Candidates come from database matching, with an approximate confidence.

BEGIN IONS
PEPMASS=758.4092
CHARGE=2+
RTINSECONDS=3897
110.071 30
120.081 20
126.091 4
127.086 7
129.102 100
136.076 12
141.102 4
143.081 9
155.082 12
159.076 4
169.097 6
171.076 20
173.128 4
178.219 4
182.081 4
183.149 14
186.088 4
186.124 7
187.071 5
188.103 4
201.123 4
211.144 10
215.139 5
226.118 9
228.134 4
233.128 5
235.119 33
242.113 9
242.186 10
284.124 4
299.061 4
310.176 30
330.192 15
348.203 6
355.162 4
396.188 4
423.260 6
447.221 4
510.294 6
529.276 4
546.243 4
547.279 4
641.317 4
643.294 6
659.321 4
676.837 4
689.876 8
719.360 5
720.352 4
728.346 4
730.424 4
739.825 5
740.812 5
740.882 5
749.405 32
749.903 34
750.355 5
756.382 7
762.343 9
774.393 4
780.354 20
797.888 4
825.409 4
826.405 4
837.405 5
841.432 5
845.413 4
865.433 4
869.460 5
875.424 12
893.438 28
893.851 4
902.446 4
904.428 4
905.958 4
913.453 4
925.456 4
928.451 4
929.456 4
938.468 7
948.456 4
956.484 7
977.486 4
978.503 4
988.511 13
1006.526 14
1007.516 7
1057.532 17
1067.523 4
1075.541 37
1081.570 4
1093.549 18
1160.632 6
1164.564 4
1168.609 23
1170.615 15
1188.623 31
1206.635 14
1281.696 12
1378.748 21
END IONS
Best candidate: HPISSEELLSLKY
Conf.: confident, 99%
PTMs: none
Intensity explained: 53%
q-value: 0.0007
Taxon: Homo sapiens
Observed mass: 1514.804 Da
Peak labels: 110.071: imm. H | 136.076: imm. Y | 173.128: int IS-CO | 182.081: y1+ | 183.149: int PI-CO | 201.123: int IS | 211.144: int PI | 235.119: b2+ | 242.186: int LK | 310.176: y2+ | 330.192: b3-H2O+ | 348.203: b3+ | 423.260: y3+ | 447.221: b8++ | 510.294: y4+ | 547.279: b10++ | 643.294: int PISSEE | 689.876: y12++ | 749.405: precursor-H2O++ | 749.903: precursor-H2O++ isotope | 762.343: b7-H2O+ | 780.354: b7+ | 875.424: b8-H2O+ | 893.438: b8+ | 988.511: b9-H2O+ | 1006.526: b9+ | 1075.541: b10-H2O+ | 1081.570: y9+ | 1093.549: b10+ | 1168.609: y10+ | 1188.623: b11-H2O+ | 1206.635: b11+ | 1281.696: y11+ | 1378.748: y12+

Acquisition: Sample source (organism): Homo sapiens. Sample conditions: extract: HLA-I bound peptides (immunoprecipitation). Was there a digestion step? No, the peptides were measured without protease treatment. Instrument used: Orbitrap Fusion Lumos. Fragmentation used: HCD.